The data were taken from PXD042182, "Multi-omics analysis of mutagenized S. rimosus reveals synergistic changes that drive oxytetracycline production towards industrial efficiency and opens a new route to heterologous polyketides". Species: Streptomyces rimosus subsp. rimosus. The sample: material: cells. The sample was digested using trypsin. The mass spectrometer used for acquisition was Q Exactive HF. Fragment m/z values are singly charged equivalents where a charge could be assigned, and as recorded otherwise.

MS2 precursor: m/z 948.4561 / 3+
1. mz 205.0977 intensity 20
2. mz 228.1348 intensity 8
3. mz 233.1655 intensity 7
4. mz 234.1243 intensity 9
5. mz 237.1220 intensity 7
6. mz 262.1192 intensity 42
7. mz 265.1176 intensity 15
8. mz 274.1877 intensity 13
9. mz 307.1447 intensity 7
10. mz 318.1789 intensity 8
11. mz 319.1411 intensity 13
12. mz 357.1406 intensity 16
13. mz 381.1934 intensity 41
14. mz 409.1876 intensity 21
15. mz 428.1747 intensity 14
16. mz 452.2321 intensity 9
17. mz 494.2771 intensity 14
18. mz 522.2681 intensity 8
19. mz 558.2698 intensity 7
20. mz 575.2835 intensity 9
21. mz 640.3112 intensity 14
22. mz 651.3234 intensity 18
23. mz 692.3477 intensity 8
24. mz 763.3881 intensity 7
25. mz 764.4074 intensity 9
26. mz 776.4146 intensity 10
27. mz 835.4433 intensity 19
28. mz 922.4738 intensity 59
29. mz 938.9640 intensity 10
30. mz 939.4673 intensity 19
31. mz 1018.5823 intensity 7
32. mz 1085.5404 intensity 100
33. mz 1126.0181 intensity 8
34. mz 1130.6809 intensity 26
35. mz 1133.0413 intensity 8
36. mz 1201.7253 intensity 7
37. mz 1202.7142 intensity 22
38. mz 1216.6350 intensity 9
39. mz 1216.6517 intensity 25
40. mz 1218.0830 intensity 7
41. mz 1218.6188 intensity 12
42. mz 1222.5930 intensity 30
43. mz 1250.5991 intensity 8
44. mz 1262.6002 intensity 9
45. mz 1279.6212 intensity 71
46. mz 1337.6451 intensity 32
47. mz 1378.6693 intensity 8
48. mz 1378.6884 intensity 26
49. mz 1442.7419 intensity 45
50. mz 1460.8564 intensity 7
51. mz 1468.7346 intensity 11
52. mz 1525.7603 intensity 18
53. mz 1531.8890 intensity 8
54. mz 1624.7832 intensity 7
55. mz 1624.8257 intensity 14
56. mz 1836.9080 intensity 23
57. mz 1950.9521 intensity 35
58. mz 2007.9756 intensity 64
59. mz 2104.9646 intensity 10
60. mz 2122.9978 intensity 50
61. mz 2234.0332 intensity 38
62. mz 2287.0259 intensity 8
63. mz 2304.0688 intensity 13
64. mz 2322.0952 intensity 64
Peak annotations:
m/z 651.3234: y6
m/z 764.4074: y7
m/z 835.4433: y8
m/z 922.4738: y9
m/z 1085.5404: y10
m/z 1279.6212: y11
m/z 640.3112: y11++
m/z 1378.6884: y12
m/z 1525.7603: y13
m/z 763.3881: y13++
m/z 1624.8257: y14
m/z 1836.9080: y16
m/z 1950.9521: y18
m/z 2007.9756: y19
m/z 2122.9978: y20
m/z 2322.0952: y22
m/z 1218.0830: y23++
m/z 205.0977: b2
m/z 262.1192: b3
m/z 409.1876: b4
m/z 522.2681: b5
m/z 1262.6002: y11-NH3
m/z 2234.0332: y21-NH3
m/z 2304.0688: y22-H2O
m/z 234.1243: a3
m/z 381.1934: a4
m/z 494.2771: a5
m/z 228.1348: int. IN
Sequence: GFGFIAQDGGGPDVFVH[Carbamidomethyl]YSAINASGFR
Assignment confidence: 0.90
Mods: carbamidomethylation on H17; Elemental formula: C130H183N35O38; Theoretical neutral mass: 2842.3463 Da; Precursor mass error: +0.1 ppm; Intensity explained: 64%; Cleavages seen: 17 of 26; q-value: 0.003; Protein: Cold shock-like protein 7.0 (SRIMR7_21850, A0ABY3Z5G4); Residues: 14-40; Protein's organism: Streptomyces rimosus; Residues the ladder does not order: G1-F2, A6-Q7, P12-D13, N22-R27